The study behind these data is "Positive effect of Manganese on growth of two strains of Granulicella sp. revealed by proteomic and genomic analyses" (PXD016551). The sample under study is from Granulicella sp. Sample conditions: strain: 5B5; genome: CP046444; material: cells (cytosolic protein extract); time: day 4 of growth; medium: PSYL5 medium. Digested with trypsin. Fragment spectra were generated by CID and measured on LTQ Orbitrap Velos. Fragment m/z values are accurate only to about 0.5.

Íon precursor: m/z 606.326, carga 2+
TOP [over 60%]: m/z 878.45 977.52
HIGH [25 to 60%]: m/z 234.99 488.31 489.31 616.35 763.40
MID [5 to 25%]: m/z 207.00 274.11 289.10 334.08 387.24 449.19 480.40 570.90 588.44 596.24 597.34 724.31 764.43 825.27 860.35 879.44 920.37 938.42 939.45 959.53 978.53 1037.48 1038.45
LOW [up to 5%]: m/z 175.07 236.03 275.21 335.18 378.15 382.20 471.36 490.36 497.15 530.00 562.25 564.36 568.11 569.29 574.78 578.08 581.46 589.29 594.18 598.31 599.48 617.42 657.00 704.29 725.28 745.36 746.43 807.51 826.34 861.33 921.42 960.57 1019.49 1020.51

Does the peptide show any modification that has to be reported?
No, none.

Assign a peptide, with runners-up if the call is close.
AYVDFQTLVR (prob. 99%)

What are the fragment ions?
- y1, 175.07
- a2, 207.00
- b2, 234.99
- y2, 274.11
- b3, 334.08
- y6++, 382.20
- y3, 387.24
- b4, 449.19
- y8-H2O++, 480.40
- y4, 488.31
- y8++, 489.31
- y9++, 570.90
- b5, 596.24
- parent-H2O++, 597.34
- y5, 616.35
- y5 isotope, 617.42
- b6, 724.31
- b6 isotope, 725.28
- y6-H2O, 745.36
- y6, 763.40
- y6 isotope, 764.43
- b7, 825.27
- b7 isotope, 826.34
- y7-H2O, 860.35
- y7, 878.45
- y7 isotope, 879.44
- b8-H2O, 920.37
- b8, 938.42
- b8 isotope, 939.45
- y8-H2O, 959.53
- y8, 977.52
- y8 isotope, 978.53
- b9-H2O, 1019.49
- b9, 1037.48
- b9 isotope, 1038.45